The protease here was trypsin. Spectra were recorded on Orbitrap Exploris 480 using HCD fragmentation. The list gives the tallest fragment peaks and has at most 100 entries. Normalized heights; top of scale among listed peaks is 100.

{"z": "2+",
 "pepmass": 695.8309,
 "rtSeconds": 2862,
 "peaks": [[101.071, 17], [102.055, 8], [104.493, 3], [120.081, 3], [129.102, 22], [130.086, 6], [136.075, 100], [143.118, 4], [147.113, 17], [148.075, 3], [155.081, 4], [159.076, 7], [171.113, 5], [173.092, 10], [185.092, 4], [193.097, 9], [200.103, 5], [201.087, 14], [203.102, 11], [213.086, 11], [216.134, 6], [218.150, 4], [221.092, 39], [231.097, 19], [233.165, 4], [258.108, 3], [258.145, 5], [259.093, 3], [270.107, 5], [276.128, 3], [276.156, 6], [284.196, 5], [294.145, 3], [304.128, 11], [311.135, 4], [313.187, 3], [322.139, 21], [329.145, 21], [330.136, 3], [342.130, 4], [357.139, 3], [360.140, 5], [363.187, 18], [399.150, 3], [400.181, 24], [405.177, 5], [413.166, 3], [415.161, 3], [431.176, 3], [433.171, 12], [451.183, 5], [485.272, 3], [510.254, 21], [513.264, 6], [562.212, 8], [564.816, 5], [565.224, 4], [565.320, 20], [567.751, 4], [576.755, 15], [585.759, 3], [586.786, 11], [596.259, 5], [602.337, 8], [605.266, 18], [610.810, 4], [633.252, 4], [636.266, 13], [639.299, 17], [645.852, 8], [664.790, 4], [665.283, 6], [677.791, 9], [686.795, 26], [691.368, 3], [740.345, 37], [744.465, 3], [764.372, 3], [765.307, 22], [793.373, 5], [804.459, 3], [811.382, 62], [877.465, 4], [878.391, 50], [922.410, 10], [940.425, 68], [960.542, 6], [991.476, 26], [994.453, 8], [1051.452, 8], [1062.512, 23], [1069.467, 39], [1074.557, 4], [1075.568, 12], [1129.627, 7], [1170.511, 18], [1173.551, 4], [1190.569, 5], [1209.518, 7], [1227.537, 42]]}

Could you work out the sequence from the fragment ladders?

The precursor at m/z 695.8309 with charge 2+ has a neutral mass of 1389.647 Da.

y series read C-terminus first; origin at water plus a proton (19.018):
y1 147.113: +128.095 = K
y2 276.156: +129.043 = E
y4 565.224: +289.068 = a gap that may be C(+57.02) + E (this step gives no order)
y5 636.266: +71.042 = A
y6 765.307: +129.041 = E
y7 878.391: +113.084 = L/I
y8 991.476: +113.085 = L/I
y9 1062.512: +71.036 = A
y10 1190.569: +128.057 = Q
Difference between MH+ and the last y ion: 200.09 = a gap that may be A + E (this step gives no order)

b series, N-terminal end first, starting from the mass of a proton (1.007):
b2 201.087: +200.080 = a gap that may be A + E (this step gives no order)
b3 329.145: +128.058 = Q
b4 400.181: +71.036 = A
b5 513.264: +113.083 = L/I

Partial sequence: [gap 200.080]QALLEA[gap 289.068]EK. I and L are not distinguished.

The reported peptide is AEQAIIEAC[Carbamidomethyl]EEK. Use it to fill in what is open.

AE accounts for the 200.080 gap (calc. 200.080).
C[Carbamidomethyl]E accounts for the 289.068 gap (calc. 289.073).
Total: 1389.645 Da calculated, 1389.647 Da from the precursor.

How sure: near certain, 99%
Identified fragments:
- immonium Q, 101.071
- immonium E, 102.055
- y1-H2O, 129.102
- y1-NH3, 130.086
- y1, 147.113
- a2, 173.092
- b2, 201.087
- y2-H2O, 258.145
- y2, 276.156
- b3-H2O, 311.135
- QAI internal, 313.187
- b3, 329.145
- b4, 400.181
- a5, 485.272
- b5, 513.264
- y4, 565.224
- y10-H2O^2+, 586.786
- y5, 636.266
- y6, 765.307
- y7, 878.391
- y8, 991.476
- y9, 1062.512
- y10-NH3, 1173.551
- y10, 1190.569
Probably mixed in: YGTEEATEFSEK (2+, m/z 695.80): b2 221.092, b3 322.139, y3 363.187, b4 451.183, y4 510.254, y5 639.299, y6 740.345, y7 811.382, y8 940.425, y9 1069.467, y10 1170.511, y11 1227.537